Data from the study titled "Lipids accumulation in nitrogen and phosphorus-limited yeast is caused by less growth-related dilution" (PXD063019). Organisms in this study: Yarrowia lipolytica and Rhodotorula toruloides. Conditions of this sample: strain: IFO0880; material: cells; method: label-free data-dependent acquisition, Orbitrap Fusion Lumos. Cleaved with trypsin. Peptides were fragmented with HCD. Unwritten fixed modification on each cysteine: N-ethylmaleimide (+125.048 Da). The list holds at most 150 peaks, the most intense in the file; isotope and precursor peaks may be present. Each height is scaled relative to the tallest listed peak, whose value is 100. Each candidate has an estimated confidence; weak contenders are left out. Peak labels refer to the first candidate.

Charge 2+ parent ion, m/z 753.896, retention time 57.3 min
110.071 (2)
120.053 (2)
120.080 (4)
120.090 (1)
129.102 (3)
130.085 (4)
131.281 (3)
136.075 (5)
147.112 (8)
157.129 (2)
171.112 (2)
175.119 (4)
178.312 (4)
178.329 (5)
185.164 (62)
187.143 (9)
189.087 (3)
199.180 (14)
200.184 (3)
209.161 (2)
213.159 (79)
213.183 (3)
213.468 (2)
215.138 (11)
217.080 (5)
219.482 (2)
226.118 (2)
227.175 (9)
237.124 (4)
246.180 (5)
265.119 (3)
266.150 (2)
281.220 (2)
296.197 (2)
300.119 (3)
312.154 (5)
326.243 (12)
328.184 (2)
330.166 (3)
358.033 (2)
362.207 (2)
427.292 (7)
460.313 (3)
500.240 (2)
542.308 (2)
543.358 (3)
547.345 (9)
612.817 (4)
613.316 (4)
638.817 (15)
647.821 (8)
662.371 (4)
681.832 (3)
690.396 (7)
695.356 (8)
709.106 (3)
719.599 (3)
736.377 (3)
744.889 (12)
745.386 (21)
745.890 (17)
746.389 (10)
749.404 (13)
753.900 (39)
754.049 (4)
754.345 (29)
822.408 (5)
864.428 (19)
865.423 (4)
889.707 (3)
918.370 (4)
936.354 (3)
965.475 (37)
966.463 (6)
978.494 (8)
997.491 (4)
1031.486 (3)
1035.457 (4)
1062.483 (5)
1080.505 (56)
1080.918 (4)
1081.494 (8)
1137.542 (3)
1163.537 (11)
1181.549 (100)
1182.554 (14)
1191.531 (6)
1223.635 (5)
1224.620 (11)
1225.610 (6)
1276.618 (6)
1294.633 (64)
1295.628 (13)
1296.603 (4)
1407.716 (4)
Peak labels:
- 129.102: y1-H2O
- 130.085: y1-NH3
- 147.112: y1
- 185.164: a2
- 187.143: int LT-CO
- 189.087: int ST
- 199.180: int LL-CO
- 200.184: int LL-CO isotope
- 213.159: b2
- 215.138: int LT
- 217.080: int TD
- 227.175: int LL
- 246.180: y2
- 312.154: int LTD-H2O
- 326.243: b3
- 330.166: int LTD
- 427.292: b4
- 460.313: y4
- 547.345: y5
- 638.817: y12-H2O++
- 647.821: y12++
- 662.371: y6
- 695.356: y13-H2O++
- 744.889: parent-H2O++
- 745.386: parent-NH3++
- 745.890: parent-NH3++ isotope
- 746.389: parent-NH3++ 2nd isotope
- 749.404: y7
- 753.900: parent++
- 864.428: y8
- 965.475: y9
- 1062.483: y10-H2O
- 1080.505: y10
- 1163.537: y11-H2O
- 1181.549: y11
- 1182.554: y11 isotope
- 1276.618: y12-H2O
- 1294.633: y12
- 1295.628: y12 isotope
- 1407.716: y13
Potential peptides:
- VLLTDTDSDSTLVK, 0.99
Theoretical neutral mass: 1505.7825 Da; Matched intensity: 76%; Bond coverage: 12 of 13; Neutral mass: 1505.777 Da; Order taken from the database: T11-L12